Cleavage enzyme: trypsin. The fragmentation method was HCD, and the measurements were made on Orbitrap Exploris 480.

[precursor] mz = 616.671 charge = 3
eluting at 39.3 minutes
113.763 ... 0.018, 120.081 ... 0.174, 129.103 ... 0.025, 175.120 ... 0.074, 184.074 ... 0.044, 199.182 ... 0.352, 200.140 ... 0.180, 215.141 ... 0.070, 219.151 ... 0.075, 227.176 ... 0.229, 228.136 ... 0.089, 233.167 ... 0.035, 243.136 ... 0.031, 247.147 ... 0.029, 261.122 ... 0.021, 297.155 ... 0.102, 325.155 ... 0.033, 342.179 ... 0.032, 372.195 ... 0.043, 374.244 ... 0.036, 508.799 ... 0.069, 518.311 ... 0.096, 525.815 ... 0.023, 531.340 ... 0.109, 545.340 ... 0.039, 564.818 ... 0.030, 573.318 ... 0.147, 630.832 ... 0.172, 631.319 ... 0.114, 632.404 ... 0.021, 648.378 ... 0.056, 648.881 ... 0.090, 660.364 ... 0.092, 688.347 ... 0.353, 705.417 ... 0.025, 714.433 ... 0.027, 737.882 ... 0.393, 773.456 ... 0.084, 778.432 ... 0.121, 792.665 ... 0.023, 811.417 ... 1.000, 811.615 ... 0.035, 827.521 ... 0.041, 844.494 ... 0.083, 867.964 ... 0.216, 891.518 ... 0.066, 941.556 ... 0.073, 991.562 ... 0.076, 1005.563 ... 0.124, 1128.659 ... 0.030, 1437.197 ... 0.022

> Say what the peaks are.
175.12: y1
531.34: y4
508.80: y9 2+
573.32: y10 2+
630.83: y11 2+
688.35: y12 2+
737.88: y13 2+
811.42: y14 2+
867.96: y15 2+
227.18: b2
374.24: b3
199.18: a2
219.15: int. FV-CO
247.15: int. FV
120.08: immonium F

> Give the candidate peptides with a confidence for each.
ILFVDDESAVLDSLRR
P(correct): 0.99
Next best: none close
Further peaks fit a co-eluting peptide: ELFALDIASVR [z=2] - b2 243.14, y5 545.34, y7 773.46, y8 844.49, y9 991.56